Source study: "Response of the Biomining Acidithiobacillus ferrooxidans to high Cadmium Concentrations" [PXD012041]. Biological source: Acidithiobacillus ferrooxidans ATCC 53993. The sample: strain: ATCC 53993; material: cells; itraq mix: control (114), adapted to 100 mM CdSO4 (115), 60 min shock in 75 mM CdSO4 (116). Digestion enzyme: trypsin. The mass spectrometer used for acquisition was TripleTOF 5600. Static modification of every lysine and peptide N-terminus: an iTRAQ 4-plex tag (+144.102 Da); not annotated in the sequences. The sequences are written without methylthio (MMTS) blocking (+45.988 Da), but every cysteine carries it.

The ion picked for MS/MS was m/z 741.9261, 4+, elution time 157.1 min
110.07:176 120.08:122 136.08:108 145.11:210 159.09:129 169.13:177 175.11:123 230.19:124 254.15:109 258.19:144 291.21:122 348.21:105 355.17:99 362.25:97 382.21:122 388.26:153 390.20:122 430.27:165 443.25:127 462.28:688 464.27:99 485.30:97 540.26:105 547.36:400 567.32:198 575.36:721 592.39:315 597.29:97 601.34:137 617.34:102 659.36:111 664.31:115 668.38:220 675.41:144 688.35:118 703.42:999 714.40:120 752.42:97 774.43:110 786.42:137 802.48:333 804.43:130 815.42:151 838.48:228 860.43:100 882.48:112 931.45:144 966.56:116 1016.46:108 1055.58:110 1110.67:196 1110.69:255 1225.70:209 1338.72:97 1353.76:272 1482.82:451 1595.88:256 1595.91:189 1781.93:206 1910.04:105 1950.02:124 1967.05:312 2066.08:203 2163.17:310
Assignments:
ion	m/z
y4	430.27
y5 +H	567.32
y6 +T	668.38
y8 +GL	838.48
y9 +K	1110.69
y10 +D	1225.70
y11 +Q	1353.76
y12 +E	1482.82
y13 +L	1595.91
y14 +W	1781.93
y15 +Q	1910.04
y16 +G	1967.05
y17 +V	2066.08
y18 +P	2163.17
b1 +I	258.19
b3 +FG	462.28
b4 +L	575.36
b5 +Q	703.42
b6 +V	802.48
y14-H2O 2+	882.48
y16-NH3	1950.02
b16-NH3 2+	1055.58
a1	230.19
int(PVGQ)	382.21
H immonium	110.07
F immonium	120.08
W immonium	159.09
tag ion	145.11
Interpretation: IFGLQVPVGQWLEQDKGLTHAALR
Certainty: confident, 99%
Calculated mass: 2963.6589 Da | Share of listed intensity explained: 60% | Bond coverage: 18 of 23 | Source protein: Protein translocase subunit SecA (secA, B5ELD9) | Protein positions: 708-731 | Protein's organism: Acidithiobacillus ferrooxidans | Observed mass: 2963.675 Da